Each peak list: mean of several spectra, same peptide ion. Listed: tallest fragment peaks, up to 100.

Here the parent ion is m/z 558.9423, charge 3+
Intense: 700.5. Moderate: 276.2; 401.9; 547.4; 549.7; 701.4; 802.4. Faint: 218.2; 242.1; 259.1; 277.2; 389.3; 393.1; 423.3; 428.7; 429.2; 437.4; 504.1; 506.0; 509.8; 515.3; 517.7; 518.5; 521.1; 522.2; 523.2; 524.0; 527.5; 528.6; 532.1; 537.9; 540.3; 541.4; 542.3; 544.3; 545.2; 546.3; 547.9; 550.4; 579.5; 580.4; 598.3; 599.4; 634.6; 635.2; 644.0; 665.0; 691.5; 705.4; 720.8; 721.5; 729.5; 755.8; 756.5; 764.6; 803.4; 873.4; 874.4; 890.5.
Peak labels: b2-NH3+ at 259.1 | b2+ at 276.2 | y8++ or b6++ at 401.9 | y10++ at 506.0 | y5+ at 547.4 | y11++ at 579.5 | y12++ at 644.0 | y13-H2O++ at 691.5 | y13++ at 700.5 | b13++ at 729.5 | y14++ at 764.6 | b6+ or y8+ at 802.4
Interpretation: FQLEFHAPASAEEAK - 99%
PTMs: none; Molecular formula: C76H111N19O24; Calculated monoisotopic mass: 1673.8049 Da; Intensity explained: 59%; Protein: Threonine--tRNA ligase, cytoplasmic (ths1, P87144); Species: Schizosaccharomyces pombe

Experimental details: In terms of species, the sample is from Schizosaccharomyces pombe. Fragmentation | CID. Fragments were measured at unit resolution, so match them within 0.5 m/z.